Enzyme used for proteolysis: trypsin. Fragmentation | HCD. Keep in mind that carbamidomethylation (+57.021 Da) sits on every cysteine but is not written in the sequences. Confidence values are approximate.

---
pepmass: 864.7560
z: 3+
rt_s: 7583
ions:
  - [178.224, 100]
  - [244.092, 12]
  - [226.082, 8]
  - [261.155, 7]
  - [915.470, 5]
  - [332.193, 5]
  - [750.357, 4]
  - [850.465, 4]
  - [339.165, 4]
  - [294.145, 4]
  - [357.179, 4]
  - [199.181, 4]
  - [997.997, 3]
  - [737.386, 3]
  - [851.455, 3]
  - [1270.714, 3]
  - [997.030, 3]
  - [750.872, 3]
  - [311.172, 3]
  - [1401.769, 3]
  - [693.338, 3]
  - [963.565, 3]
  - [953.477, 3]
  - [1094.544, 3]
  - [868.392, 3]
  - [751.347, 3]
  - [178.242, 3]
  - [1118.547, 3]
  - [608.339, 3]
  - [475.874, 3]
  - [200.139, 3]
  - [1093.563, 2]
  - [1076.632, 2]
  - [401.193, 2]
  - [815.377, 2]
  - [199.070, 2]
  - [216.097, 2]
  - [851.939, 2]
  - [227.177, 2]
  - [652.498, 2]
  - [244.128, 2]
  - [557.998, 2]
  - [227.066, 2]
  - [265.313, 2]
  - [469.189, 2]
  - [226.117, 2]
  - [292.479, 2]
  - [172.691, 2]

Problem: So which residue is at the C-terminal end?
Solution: Residue: lysine (K).

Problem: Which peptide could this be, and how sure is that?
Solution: ENLENYGAYHMGHLLLEYIANK [secure]

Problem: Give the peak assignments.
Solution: 261.155 is y2, 332.193 is y3, 608.339 is y5, 737.386 is y6, 850.465 is y7, 1076.632 is y9, 1270.714 is y11, 1401.769 is y12, 915.470 is y16++, 1118.547 is y19++, 244.092 is b2, 357.179 is b3, 244.128 is y2-NH3, 226.082 is b2-H2O, 227.066 is b2-NH3, 339.165 is b3-H2O, 469.189 is b4-NH3, 216.097 is a2

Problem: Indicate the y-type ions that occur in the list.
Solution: y2, y3, y5, y6, y7, y9, y11, y12, y16 and y19.